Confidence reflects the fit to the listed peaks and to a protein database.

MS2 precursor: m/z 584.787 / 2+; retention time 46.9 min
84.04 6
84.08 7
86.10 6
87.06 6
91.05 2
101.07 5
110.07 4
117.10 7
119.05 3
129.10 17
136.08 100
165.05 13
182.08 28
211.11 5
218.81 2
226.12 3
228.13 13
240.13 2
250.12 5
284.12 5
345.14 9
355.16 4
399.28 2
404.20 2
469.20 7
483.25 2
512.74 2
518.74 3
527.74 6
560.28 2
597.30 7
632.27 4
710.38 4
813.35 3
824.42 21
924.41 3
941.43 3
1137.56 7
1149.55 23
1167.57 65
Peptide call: VQKPDAANYY - 99%
Mods: none | Calculated monoisotopic mass: 1167.5560 Da | Share of listed intensity explained: 56% | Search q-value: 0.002 | Protein match: Anillin (ANLN, Q9NQW6) | Residues: 822-831 | Organism: Homo sapiens | Measured neutral mass: 1167.559 Da
Peak assignments:
84.04 → imm Q-17
84.08 → imm K-17
87.06 → imm N
101.07 → imm Q
136.08 → imm Y
182.08 → y1
211.11 → b2-17
228.13 → b2
284.12 → internal PDA
345.14 → y2
355.16 → internal PDAA
404.20 → b8-17(2+)
469.20 → internal PDAAN
632.27 → internal PDAANY
710.38 → b7
813.35 → y7
824.42 → b8
924.41 → y8-17
941.43 → y8

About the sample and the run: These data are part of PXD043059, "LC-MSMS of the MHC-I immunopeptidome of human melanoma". Source organism: Homo sapiens. Protease digestion: not performed. Measurements were performed with orbitrap as the instrument.